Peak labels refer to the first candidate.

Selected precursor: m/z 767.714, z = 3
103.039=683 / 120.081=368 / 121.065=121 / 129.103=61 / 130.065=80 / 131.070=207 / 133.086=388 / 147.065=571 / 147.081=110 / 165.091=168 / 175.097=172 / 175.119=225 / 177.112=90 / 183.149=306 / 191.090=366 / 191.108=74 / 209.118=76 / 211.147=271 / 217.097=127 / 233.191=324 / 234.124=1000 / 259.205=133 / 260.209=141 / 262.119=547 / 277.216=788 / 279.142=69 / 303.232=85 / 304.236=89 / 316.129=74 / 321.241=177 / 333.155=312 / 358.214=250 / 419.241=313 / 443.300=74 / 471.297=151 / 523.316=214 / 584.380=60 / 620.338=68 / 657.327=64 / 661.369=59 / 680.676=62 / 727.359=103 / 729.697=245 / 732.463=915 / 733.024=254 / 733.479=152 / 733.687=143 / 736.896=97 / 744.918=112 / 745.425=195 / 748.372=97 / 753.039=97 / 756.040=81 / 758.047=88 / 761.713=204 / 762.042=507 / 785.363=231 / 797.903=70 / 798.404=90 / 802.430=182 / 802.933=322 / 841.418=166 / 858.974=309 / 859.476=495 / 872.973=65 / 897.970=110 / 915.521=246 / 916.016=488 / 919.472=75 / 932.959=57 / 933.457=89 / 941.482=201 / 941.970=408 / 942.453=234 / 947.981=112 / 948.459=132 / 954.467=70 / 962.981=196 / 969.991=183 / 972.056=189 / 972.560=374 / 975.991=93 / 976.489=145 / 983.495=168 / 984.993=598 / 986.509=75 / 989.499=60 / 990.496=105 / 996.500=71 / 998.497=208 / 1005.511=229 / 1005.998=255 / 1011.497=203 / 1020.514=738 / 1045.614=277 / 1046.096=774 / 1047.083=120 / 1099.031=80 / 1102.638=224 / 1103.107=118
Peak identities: 175.119 y1 +R | 419.241 y3 +PF | 661.369 y5 +LE | 797.903 y13++ | 841.418 y14++ +S | 897.970 y15++ +I | 941.482 y16++ +S | 984.993 y17++ +S | 1020.514 y18++ +A | 680.676 y18+++ | 729.697 y19+++ +F | 262.119 b2 +NF | 333.155 b3 +A | 932.959 y16-NH3++ | 975.991 y17-H2O++ | 976.489 y17-NH3++ | 1011.497 y18-H2O++ | 316.129 b3-NH3 | 234.124 a2 | 761.713 precursor-H2O+++ | 762.042 precursor-NH3+++ | 120.081 immonium F | 798.404 y13++ isotope | 933.457 y16-NH3++ isotope
Sequence: NFASSISPWIVTLDALEPFR and a calcium ion in place of two protons (+37.947 Da), position not fixed by the fragments 40%
Measured neutral mass: 2300.120 Da

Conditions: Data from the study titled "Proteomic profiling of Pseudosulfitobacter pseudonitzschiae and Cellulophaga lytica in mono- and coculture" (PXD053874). The study covers Cellulophaga lytica and Pseudosulfitobacter pseudonitzschiae. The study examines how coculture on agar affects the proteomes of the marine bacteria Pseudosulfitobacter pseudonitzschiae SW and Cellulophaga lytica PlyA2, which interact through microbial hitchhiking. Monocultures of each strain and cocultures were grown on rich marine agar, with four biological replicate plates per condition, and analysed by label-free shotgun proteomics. Recorded for this sample: material: cells from agar colonies; medium: RMAR agar (1.2% agar). The protease here was trypsin. The instrument in this experiment was Orbitrap Exploris 480; ions were fragmented by HCD.